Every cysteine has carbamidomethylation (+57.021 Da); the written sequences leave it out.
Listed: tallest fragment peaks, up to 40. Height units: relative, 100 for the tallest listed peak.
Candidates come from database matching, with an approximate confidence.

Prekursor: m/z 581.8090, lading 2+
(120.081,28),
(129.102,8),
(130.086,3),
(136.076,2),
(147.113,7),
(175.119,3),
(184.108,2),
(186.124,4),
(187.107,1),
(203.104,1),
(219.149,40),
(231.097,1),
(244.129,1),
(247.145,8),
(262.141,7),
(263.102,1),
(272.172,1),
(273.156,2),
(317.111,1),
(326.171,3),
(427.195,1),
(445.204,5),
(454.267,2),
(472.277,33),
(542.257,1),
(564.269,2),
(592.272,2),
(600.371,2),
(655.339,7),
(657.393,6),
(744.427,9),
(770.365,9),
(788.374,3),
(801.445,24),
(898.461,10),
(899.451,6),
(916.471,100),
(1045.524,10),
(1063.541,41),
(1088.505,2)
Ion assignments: 147.113 = y1+ +K; 262.141 = y2+ +D; 472.277 = y4+ +PI; 600.371 = y5+ +K; 657.393 = y6+ +G; 744.427 = y7+ +S; 801.445 = y8+ +G; 916.471 = y9+ +N[+0.9840]; 1063.541 = y10+ +F; 247.145 = b2+ +VF; 129.102 = y1-H2O+; 130.086 = y1-NH3+; 244.129 = y2-H2O+; 454.267 = y4-H2O+; 898.461 = y9-H2O+; 899.451 = y9-NH3+; 1045.524 = y10-H2O+; 219.149 = a2+; 186.124 = internal-GK; 263.102 = internal-FN[+0.9840]; 273.156 = internal-SGK; 317.111 = internal-N[+0.9840]GSG; 326.171 = internal-PID; 120.081 = immonium F
Possible sequences:
  VFN[+0.9840]GSGKPIDK	0.99
Modifications: deamidation on N3
Formula: C52H83N13O17
Calculated monoisotopic mass: 1161.6030 Da
Explained intensity: 89%
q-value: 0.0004
Residues whose order the peaks leave open: P8-I9

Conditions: Sample conditions: organism: Cuerna striata; material: spermatostyles (pooled from several males); extract: SDS-PAGE gel slice, in-gel tryptic digest; fraction: gel slice 2. Proteins were subjected to digestion with trypsin. Acquisition instrument: Orbitrap Fusion Lumos.